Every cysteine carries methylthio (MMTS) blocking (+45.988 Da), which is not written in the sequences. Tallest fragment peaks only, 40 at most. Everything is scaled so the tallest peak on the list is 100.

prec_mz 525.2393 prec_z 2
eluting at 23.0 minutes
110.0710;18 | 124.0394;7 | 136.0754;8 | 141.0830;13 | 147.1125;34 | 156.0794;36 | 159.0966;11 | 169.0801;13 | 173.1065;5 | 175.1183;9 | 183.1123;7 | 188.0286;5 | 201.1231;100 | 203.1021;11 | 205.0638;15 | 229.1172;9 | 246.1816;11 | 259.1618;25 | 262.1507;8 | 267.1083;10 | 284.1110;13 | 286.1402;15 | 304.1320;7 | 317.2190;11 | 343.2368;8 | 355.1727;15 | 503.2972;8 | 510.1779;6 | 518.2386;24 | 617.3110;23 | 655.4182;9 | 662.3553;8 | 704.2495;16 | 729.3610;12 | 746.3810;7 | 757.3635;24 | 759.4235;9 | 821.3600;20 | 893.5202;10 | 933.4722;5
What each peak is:
156.0794 y1 +H
355.1727 y3 +AQ
518.2386 y4 +Y
617.3110 y5 +V
821.3600 y7 +GM(ox)
229.1172 b2 +DI
286.1402 b3 +G
267.1083 y2-NH3
757.3635 y7-CH4SO
201.1231 a2
205.0638 int GM(ox)
304.1320 int GM(ox)V
110.0710 H immonium
136.0754 Y immonium
Putative peptide: DIGM(ox)VYAQH (99%)
Mods: oxidation on M4
Monoisotopic mass: 1048.4648 Da
Matched intensity: 53%
Protein: Vitellogenin (EOD39_12989, A0A662YPP2)
Observed mass: 1048.464 Da
Specificity: one end was not made by the enzyme
Order not shown by the fragments: D1-I2, A7-Q8

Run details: The material is from Acipenser baerii. Enzyme: trypsin. The measurements were made on Orbitrap Exploris 480.